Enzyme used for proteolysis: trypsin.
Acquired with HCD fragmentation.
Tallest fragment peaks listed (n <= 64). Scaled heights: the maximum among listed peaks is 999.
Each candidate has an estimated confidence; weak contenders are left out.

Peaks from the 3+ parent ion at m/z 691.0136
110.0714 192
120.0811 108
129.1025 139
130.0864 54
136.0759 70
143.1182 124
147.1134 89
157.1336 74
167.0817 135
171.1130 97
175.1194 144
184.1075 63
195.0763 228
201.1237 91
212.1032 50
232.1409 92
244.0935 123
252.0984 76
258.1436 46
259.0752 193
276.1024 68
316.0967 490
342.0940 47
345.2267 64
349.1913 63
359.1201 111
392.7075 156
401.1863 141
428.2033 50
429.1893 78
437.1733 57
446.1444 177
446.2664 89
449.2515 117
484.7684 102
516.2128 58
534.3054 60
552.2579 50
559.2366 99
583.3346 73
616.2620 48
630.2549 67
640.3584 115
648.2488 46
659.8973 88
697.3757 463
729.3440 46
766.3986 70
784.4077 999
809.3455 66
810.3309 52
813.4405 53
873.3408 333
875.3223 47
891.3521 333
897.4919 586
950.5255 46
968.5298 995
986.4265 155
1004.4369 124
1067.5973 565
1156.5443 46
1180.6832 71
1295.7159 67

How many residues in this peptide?
It contains 20 residues.

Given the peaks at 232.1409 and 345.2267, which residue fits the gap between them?
The match is leucine or isoleucine (L/I): gap 113.0858, residue mass 113.0841.

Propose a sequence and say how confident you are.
{"QM(+15.99)GLSDQDIVALSGGHTLGR": 0.99}

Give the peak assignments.
  175.1194 y1
  232.1409 y2
  345.2267 y3
  583.3346 y5
  640.3584 y6
  697.3757 y7
  349.1913 y7^2+
  784.4077 y8
  392.7075 y8^2+
  897.4919 y9
  449.2515 y9^2+
  968.5298 y10
  484.7684 y10^2+
  1067.5973 y11
  534.3054 y11^2+
  1180.6832 y12
  1295.7159 y13
  276.1024 b2
  891.3521 b8
  1004.4369 b9
  766.3986 y8-18
  950.5255 y10-18
  212.1032 b2-64
  259.0752 b2-17
  316.0967 b3-17
  516.2128 b5-17
  630.2549 b6-18
  873.3408 b8-18
  986.4265 b9-18
  143.1182 internal GL-28
  171.1130 internal GL
  201.1237 internal LS
  244.0935 internal DQ
  258.1436 internal GLS
  359.1201 internal DQD
  110.0714 imm(H)

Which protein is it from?
L-ascorbate peroxidase (A0A3B6AR02), residues 301 to 320 (not unique: other genes encoding it, 6).

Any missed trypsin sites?
It has none.

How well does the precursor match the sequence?
Error in ppm: +1.2 (calculated m/z 691.0127).